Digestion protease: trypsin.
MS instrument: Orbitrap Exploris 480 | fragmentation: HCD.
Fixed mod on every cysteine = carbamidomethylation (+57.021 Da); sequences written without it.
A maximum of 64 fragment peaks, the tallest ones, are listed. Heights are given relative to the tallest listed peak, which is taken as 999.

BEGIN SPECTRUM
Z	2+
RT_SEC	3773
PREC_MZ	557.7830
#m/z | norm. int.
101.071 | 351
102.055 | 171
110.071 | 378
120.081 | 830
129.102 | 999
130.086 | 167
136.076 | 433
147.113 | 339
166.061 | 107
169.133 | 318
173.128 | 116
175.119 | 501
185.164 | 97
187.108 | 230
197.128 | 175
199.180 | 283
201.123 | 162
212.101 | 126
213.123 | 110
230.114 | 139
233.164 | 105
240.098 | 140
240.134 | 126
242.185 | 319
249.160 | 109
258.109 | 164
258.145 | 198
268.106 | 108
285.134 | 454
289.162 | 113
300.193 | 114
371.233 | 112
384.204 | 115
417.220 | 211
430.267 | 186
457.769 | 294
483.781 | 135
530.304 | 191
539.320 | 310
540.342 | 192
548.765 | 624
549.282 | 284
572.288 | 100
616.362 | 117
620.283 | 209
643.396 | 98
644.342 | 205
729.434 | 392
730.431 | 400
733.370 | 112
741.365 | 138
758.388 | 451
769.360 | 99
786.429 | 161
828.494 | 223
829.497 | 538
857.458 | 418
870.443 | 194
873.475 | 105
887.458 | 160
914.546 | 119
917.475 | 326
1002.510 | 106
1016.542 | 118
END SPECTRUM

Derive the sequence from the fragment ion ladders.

Precursor (2+) at m/z 557.7830: neutral mass 1113.551 Da.

Reading the y ions from the C-terminus, with water plus a proton (19.018) as the start:
y1 175.119: +156.101 = R
y2 289.162: +114.043 = N
y3 417.220: +128.058 = Q
y4 530.304: +113.084 = L/I
y5 644.342: +114.038 = N
y6 758.388: +114.046 = N
y7 857.458: +99.070 = V
Gap from the last y ion to MH+: 257.10 = a gap (could be A + W, or C(+57.02) + P, or E + Q, in either order)

So far the sequence reads [257.10]VNNLQNR, with masses in place of the unread parts. L = Leu or Ile.

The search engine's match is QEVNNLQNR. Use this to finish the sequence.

- QE: calculated 257.101, observed 257.10
The whole peptide comes to 1113.553 Da, against 1113.551 measured.

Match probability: 99%
Fragment matches:
101.071  a1
102.055  imm. E
175.119  y1
230.114  a2
240.098  b2-H2O
258.109  b2
289.162  y2
417.220  y3
530.304  y4
644.342  y5
741.365  y6-NH3
758.388  y6
857.458  y7